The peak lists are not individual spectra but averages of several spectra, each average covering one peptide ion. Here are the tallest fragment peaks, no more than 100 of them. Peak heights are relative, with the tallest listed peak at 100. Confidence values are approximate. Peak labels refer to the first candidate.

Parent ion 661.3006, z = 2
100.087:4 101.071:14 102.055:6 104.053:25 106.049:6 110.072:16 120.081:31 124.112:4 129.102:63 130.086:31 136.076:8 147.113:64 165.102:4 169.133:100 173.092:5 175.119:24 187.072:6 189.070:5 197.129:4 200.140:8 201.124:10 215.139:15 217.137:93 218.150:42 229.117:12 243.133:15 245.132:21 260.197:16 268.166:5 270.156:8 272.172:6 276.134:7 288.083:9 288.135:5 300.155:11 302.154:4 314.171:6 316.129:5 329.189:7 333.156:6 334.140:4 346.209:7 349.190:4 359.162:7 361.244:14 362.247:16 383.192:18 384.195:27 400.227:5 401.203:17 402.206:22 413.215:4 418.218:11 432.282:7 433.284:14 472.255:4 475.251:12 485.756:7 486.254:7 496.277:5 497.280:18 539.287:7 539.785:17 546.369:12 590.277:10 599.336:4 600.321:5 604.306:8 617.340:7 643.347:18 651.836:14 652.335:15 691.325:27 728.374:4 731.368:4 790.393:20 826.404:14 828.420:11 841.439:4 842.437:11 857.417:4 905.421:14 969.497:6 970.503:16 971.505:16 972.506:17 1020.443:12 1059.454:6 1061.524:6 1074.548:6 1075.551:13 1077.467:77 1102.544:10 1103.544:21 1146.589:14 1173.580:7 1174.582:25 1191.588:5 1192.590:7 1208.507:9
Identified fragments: 217.137: a2+, 1077.467: y10+, 147.113: y1+, 129.102: y1-H2O+, 218.150: y2+, 130.086: y1-NH3+, 691.325: y6+, 104.053: immonium M, 245.132: b2+, 790.393: y7+, 905.421: y8+, 101.071: immonium Q, 1020.443: y9+, 475.251: y4+, 201.124: y2-NH3+, 590.277: y5+, 288.083: internal-GN(deam)D, 1208.507: y11+, 200.140: y2-H2O+, 346.209: y3+, 102.055: immonium E, 1059.454: y10-H2O+, 302.154: b3+
Top hit: LMGN(deam)DVTDEQAK (firm)
Modifications: deamidation on N4 | Elemental formula: C53H88N14O23S | Matched intensity: 40% | Bonds covered: 11 of 11 | Source protein: Soluble lytic murein transglycosylase (slt, P0AGC3) | Protein positions: 289-300

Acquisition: Species: Escherichia coli. These are HCD spectra.